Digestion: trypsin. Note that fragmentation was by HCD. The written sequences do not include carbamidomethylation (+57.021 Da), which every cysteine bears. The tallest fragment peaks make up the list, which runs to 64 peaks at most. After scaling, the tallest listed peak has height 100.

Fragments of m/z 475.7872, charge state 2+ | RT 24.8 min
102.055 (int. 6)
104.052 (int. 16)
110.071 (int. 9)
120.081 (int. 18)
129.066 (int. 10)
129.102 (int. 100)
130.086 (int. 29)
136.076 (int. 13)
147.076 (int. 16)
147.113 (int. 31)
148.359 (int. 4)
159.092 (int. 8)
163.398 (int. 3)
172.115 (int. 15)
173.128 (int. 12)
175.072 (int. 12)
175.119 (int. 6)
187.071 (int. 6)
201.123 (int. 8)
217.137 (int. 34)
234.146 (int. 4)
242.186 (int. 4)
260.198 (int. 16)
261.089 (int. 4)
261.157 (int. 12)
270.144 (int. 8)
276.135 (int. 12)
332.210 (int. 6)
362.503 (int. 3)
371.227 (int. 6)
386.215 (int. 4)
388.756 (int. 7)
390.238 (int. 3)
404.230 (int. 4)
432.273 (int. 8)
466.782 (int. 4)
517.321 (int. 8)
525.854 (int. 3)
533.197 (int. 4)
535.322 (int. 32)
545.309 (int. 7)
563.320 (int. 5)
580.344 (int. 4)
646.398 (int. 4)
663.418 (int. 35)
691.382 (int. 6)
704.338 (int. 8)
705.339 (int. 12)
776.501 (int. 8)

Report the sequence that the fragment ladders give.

Neutral mass 949.560 Da (precursor m/z 475.7872, 2+).

y series, reading in from the C-terminus, initial value water plus a proton (19.018):
y1 147.113: +128.095 = K
y2 260.198: +113.085 = L/I
y4 535.322: +275.124 = maybe F + Q, or K + M(+15.99); order not shown
y5 663.418: +128.096 = K
y6 776.501: +113.083 = L/I
From: last y ion; to: whole peptide (MH+); difference: 174.07 = a mass that would fit S + S

Here is the b series, read from the N-terminus and starting from a proton (1.007):
b2 175.072: +174.065 = a mass that would fit S + S
b(n) 563.320: +388.248 = a gap (residues unknown)
b(n) 691.382: +128.062 = Q
Mass difference, last b ion to MH+ minus H2O: 241.17 = maybe K + L/I; order not shown

The complement of y 535.322 lies 147.07 from b 563.320: F

These steps get as far as <174.065>LKFQLK, leaving the gaps open. L stands for leucine or isoleucine, which have the same mass.

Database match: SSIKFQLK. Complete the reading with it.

SS weighs 174.064, for the gap of 174.065.
The whole peptide comes to 949.560 Da, against 949.560 measured.

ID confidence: 99%
Annotation:
147.113	y1
260.198	y2
535.322	y4
663.418	y5
332.210	y5^2+
776.501	y6
388.756	y6^2+
432.273	y7^2+
175.072	b2
563.320	b5
691.382	b6
129.102	y1-18
130.086	y1-17
242.186	y2-18
371.227	y3-17
646.398	y5-17
270.144	b3-18
545.309	b5-18
147.076	a2
466.782	parent-18^2+
173.128	int. SI-28
201.123	int. SI
276.135	int. FQ
404.230	int. KFQ
120.081	immonium F